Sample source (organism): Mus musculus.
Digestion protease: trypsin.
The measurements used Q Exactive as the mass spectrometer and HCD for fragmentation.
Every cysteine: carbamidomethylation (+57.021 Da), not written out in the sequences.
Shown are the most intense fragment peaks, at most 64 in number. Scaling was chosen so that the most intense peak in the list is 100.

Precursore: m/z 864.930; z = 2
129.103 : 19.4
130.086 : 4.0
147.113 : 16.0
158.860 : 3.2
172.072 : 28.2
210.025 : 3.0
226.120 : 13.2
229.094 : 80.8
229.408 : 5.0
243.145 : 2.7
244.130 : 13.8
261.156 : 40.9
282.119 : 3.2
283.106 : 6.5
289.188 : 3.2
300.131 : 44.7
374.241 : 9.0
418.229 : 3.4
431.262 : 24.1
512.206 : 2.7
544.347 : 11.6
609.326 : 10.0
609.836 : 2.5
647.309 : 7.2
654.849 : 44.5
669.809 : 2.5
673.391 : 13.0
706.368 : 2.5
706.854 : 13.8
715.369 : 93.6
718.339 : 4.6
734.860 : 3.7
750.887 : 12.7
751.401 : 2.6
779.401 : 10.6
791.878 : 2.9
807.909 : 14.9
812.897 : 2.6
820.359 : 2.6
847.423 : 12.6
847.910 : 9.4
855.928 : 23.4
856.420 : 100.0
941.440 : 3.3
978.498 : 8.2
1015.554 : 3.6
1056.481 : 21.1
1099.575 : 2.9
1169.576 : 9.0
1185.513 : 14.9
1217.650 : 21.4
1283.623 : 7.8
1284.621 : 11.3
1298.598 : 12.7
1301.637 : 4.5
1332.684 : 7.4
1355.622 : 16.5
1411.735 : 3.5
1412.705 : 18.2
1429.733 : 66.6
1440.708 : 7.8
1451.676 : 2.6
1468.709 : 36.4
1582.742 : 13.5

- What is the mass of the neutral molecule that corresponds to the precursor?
  Subtract 1.00728 from the m/z and multiply the result by 2: 1727.845 Da.

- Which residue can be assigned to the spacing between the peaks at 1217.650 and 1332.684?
  Gap 115.034: aspartate (D), residue mass 115.027.

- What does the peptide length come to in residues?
  The peptide has 17 residues.

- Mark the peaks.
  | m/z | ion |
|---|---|
| 147.113 | y1 |
| 261.156 | y2 |
| 374.241 | y3 |
| 431.262 | y4 |
| 544.347 | y5 |
| 673.391 | y6 |
| 1015.554 | y9 |
| 1217.650 | y11 |
| 609.326 | y11^2+ |
| 1332.684 | y12 |
| 1429.733 | y13 |
| 715.369 | y13^2+ |
| 750.887 | y14^2+ |
| 779.401 | y15^2+ |
| 807.909 | y16^2+ |
| 172.072 | b2 |
| 229.094 | b3 |
| 300.131 | b4 |
| 512.206 | b6 |
| 941.440 | b10 |
| 1056.481 | b11 |
| 1185.513 | b12 |
| 1298.598 | b13 |
| 1355.622 | b14 |
| 1468.709 | b15 |
| 734.860 | b15^2+ |
| 1582.742 | b16 |
| 791.878 | b16^2+ |
| 129.103 | y1-18 |
| 130.086 | y1-17 |
| 243.145 | y2-18 |
| 244.130 | y2-17 |
| 1099.575 | y10-17 |
| 1412.705 | y13-17 |
| 706.368 | y13-18^2+ |
| 706.854 | y13-17^2+ |
| 282.119 | b4-18 |
| 283.106 | b4-17 |
| 1451.676 | b15-17 |
| 1440.708 | a15 |
| 855.928 | prec-18^2+ |
| 856.420 | prec-17^2+ |
| 226.120 | int(GAP) |

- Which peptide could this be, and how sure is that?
  NGGAPDTTARDELGLNK
Certainty: 98%

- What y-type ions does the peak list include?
  y1, y2, y3, y4, y5, y6, y9, y11, y12, y13, y14, y15 and y16.

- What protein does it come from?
  Carbamoyl-phosphate synthase [ammonia], mitochondrial (Cps1, Q8C196), residues 103 to 119.

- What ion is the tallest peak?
  m/z 856.420 = prec-17^2+; the whole peptide after loss of ammonia.